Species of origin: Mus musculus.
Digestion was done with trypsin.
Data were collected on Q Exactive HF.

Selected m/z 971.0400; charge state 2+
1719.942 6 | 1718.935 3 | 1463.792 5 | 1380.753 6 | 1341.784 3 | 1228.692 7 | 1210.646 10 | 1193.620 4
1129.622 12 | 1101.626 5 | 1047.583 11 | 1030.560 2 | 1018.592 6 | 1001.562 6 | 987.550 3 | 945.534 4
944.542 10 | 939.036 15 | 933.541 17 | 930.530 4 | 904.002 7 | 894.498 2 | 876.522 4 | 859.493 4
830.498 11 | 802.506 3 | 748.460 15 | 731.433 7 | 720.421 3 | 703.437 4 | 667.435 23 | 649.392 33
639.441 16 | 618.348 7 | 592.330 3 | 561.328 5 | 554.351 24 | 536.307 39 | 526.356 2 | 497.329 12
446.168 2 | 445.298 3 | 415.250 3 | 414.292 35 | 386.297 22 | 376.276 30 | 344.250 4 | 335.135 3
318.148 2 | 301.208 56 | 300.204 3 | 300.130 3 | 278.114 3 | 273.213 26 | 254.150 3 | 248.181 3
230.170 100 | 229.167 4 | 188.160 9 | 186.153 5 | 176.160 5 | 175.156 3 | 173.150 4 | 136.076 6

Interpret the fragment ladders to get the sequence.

The uncharged mass of the precursor at m/z 971.0400 (2+) is 1940.065 Da.

y ladder, read from the C-terminal end, beginning with water plus a proton (19.018):
y1 376.276: +357.258 = K(+229.16)
y2 536.307: +160.031 = C(+57.02)
y3 649.392: +113.085 = L/I
y4 748.460: +99.068 = V
y5 876.522: +128.062 = Q
y6 933.541: +57.019 = G
y7 1047.583: +114.042 = N
y8 1210.646: +163.063 = Y
y10 1380.753: +170.107 = a gap consistent with A + V, or G + L/I
Gap between the last y ion and the whole peptide (MH+): 560.32 = an unassigned stretch

Reading from the N-terminal end, the b series starts at a proton (1.007):
b1 301.208: +300.201 = A with the terminal +229.16
b2 414.292: +113.084 = L/I
b3 561.328: +147.036 = M(+15.99)
b4 618.348: +57.020 = G
b5 731.433: +113.085 = L/I
b6 894.498: +163.065 = Y
b(n) 1193.620: +299.122 = an unassigned stretch

[+229.1629]-ALM[+15.9949]GLYNGQVLC[+57.0215]K[+229.1629], calculated mass 1940.063 Da, is the peptide that was matched. The steps do not tell L from I, so the letters chosen there are not shown by the ladders.

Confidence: 0.99
Peak assignments:
136.076 → immonium Y
230.170 → tag ion
273.213 → a1
278.114 → int(YN)
300.130 → int(NGQ)
301.208 → b1
318.148 → int(LM[+15.9949]G)
335.135 → int(YNG)
376.276 → y1
386.297 → a2
414.292 → b2
497.329 → b3-64
536.307 → y2
554.351 → b4-64
561.328 → b3
618.348 → b4
649.392 → y3
667.435 → b5-64
703.437 → a5
731.433 → b5
748.460 → y4
830.498 → b6-64
859.493 → y5-17
876.522 → y5
894.498 → b6
933.541 → y6
939.036 → p-64^2
944.542 → b7-64
1001.562 → b8-64
1030.560 → y7-17
1047.583 → y7
1129.622 → b9-64
1193.620 → b9
1210.646 → y8
1228.692 → b10-64
1380.753 → y10
1463.792 → y11-64